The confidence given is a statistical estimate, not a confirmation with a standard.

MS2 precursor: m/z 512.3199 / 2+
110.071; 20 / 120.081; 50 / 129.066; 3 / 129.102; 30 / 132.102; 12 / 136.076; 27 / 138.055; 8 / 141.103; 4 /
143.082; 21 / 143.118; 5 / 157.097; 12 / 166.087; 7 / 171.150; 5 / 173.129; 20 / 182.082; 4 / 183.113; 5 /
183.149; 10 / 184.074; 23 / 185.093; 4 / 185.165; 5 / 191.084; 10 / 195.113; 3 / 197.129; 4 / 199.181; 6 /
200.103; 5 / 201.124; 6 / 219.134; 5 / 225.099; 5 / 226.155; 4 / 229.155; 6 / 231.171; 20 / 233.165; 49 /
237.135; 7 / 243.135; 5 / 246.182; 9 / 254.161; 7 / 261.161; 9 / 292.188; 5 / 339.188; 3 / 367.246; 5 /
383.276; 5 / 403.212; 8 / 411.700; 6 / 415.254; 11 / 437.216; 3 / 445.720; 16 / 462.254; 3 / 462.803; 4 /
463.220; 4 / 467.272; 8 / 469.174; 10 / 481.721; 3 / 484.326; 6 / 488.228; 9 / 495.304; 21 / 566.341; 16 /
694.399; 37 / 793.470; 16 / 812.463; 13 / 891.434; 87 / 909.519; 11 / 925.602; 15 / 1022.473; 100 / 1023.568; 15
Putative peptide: RPLQAQVVL, almost certain
Theoretical neutral mass: 1022.6237 Da; Precursor mass error: +1.5 ppm; Share of listed intensity explained: 16%; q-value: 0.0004; Protein match: Putative uncharacterized protein FLJ46235 (Q6ZRM9); Residues: 17-25; Protein's organism: Homo sapiens; Precursor neutral mass: 1022.625 Da; Stretches of unproven order: R1-P2
Annotated peaks: {"132.10": "y1 +L", "231.17": "y2 +V", "254.16": "b2 +RP", "367.25": "b3 +L", "495.30": "b4 +Q", "566.34": "b5 +A", "694.40": "b6 +Q", "793.47": "b7 +V", "237.14": "b2-NH3", "339.19": "b6-NH3^2+"}

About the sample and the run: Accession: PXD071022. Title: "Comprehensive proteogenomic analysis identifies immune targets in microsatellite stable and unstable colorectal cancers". Material from Homo sapiens was analysed. Undigested sample; no protease applied. Instrument used: Orbitrap Ascend.